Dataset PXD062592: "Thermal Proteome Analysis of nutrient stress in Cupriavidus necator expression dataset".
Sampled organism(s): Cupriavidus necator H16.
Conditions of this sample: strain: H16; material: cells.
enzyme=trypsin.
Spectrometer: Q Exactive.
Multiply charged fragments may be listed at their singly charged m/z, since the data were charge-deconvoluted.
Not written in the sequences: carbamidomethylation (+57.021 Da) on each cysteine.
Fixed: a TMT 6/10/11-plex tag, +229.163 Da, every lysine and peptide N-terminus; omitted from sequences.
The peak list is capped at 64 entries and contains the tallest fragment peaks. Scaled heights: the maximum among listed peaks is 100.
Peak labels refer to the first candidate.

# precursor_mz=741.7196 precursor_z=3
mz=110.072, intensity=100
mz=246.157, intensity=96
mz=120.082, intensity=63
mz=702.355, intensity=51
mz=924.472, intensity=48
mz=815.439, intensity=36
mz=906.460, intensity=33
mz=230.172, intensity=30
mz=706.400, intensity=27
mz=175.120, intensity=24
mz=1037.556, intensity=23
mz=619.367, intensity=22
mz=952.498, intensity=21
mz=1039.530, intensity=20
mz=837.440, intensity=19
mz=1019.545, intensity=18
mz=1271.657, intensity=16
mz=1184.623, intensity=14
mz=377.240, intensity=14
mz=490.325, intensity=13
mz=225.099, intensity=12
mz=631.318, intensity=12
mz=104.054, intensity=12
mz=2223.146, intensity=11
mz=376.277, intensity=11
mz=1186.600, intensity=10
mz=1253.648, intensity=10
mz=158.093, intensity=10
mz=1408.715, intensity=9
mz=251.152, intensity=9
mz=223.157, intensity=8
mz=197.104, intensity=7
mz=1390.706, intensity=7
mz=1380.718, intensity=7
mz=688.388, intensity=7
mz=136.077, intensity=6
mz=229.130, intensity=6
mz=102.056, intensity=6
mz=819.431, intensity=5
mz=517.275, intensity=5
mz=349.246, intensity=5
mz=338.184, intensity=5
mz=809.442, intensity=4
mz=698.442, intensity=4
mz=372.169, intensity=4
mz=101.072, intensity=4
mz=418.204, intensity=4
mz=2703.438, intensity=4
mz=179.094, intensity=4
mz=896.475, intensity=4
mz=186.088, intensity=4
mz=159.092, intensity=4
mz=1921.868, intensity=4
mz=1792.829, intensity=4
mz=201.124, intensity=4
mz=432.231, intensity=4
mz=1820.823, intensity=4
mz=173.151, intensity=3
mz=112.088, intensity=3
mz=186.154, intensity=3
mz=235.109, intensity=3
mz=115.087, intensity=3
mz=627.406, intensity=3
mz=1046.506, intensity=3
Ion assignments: 175.120 [y1 +R] | 246.157 [y2 +A] | 418.204 [y4 +GD] | 517.275 [y5 +V] | 631.318 [y6 +N] | 702.355 [y7 +A] | 815.439 [y8 +L] | 952.498 [y9 +H] | 1039.530 [y10 +S] | 1186.600 [y11 +F] | 377.240 [b1 +F] | 490.325 [b2 +I] | 619.367 [b3 +E] | 706.400 [b4 +S] | 837.440 [b5 +M] | 924.472 [b6 +S] | 1037.556 [b7 +L] | 1184.623 [b8 +F] | 1271.657 [b9 +S] | 1408.715 [b10 +H] | 158.093 [y1-NH3] | 229.130 [y2-NH3] | 688.388 [b4-H2O] | 819.431 [b5-H2O] | 906.460 [b6-H2O] | 1019.545 [b7-H2O] | 1253.648 [b9-H2O] | 1390.706 [b10-H2O] | 349.246 [a1] | 809.442 [a5] | 896.475 [a6] | 1380.718 [a10] | 2223.146 [precursor] | 186.088 [internal AN] | 197.104 [internal SH-CO] | 201.124 [internal SL] | 223.157 [internal HL-CO] | 225.099 [internal SH] | 235.109 [internal FS] | 251.152 [internal HL] | 338.184 [internal SHL] | 372.169 [internal FSH] | 102.056 [immonium E] | 104.054 [immonium M] | 110.072 [immonium H] | 112.088 [immonium R-NH3] | 120.082 [immonium F] | 230.172 [whole tag]
Top hit: FIESMSLFSHLANVGDAR (prob. 0.99)
Molecular formula: C96[13C]4H156N25[15N]O29S
Calculated mass: 2222.1357 Da
Mass error: +0.6 ppm
Explained intensity: 93%
Backbone bonds with an ion: 16 of 17
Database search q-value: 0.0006
Organism: Cupriavidus necator
Precursor neutral mass: 2222.137 Da
Order not fixed by the main ion series: G15-D16